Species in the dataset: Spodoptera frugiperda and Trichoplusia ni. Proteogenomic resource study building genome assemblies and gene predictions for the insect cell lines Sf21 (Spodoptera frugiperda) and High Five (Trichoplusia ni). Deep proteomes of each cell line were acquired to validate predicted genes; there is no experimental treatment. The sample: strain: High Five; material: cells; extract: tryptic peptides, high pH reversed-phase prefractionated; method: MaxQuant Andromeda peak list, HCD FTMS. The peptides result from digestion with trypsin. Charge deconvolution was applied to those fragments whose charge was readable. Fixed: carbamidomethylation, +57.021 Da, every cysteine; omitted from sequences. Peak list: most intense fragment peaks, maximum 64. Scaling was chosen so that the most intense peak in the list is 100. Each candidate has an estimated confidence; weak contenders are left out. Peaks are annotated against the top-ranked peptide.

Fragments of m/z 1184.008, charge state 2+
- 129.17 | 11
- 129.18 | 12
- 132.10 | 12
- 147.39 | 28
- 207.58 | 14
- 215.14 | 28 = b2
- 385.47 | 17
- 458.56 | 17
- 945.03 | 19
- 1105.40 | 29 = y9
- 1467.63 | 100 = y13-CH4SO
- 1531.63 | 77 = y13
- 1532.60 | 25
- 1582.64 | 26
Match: TIMVNYNPETVSTDYDM[+15.9949]SDR
Match confidence: 0.60
Could also be: another sequence or form (0.40)
Observed mass: 2366.001 Da